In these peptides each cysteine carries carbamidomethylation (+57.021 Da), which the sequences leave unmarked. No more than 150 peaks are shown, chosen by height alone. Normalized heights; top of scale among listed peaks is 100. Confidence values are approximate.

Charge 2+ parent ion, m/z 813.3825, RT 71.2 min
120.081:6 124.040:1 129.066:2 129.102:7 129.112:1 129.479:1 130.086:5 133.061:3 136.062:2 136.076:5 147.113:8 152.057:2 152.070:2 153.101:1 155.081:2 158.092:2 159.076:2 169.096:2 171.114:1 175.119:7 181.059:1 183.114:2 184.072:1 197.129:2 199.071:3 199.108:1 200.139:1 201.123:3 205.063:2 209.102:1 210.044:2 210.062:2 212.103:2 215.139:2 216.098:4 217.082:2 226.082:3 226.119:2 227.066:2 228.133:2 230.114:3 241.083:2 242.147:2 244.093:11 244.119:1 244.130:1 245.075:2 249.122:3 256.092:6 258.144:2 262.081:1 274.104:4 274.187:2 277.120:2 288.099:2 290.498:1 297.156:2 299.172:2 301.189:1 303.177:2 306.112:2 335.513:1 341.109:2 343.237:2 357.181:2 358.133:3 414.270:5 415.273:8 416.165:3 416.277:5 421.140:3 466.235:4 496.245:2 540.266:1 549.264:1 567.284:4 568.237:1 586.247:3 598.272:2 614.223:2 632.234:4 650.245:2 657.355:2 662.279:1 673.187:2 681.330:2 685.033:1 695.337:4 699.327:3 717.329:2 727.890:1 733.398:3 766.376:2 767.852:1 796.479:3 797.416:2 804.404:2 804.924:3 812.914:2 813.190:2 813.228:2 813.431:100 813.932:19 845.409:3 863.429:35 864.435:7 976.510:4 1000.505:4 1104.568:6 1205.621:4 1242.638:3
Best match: DTGM[Oxidation]TGAIPAGATSMTK
Estimated confidence: 99%
Monoisotopic mass: 1624.7437 Da
Intensity explained: 31%
Cleavages seen: 11 of 16
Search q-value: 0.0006
Taxon: Caenorhabditis elegans
Order not shown by the fragments: D1-T2, G6-A7, G11-A12, S14-T16
Peak identities:
- y1+, 147.113
- y4+, 466.235
- y5+, 567.284
- y7+, 695.337
- y8+, 766.376
- y9+, 863.429
- y10+, 976.510
- y12+, 1104.568
- y13+, 1205.621
- b2+, 217.082
- b3+, 274.104
- b4+, 421.140
- b7+, 650.245
- y1-H2O+, 129.102
- y1-NH3+, 130.086
- y5-H2O+, 549.264
- y9-H2O+, 845.409
- b2-H2O+, 199.071
- b3-H2O+, 256.092
- b7-CH4SO+, 586.247
- b7-H2O+, 632.234
- b8-CH4SO+, 699.327
- int. TGA-H2O, 212.103
- int. PAG, 226.119
- int. TGA, 230.114
- int. TGM[Oxidation]-H2O, 288.099
- int. PAGA, 297.156
- int. TGM[Oxidation], 306.112
- y9+ 13C, 864.435

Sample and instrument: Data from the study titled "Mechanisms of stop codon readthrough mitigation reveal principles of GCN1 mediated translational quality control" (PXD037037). The study covers Caenorhabditis elegans and Homo sapiens. Proteins were subjected to digestion with trypsin. Acquired on Q Exactive HF with HCD.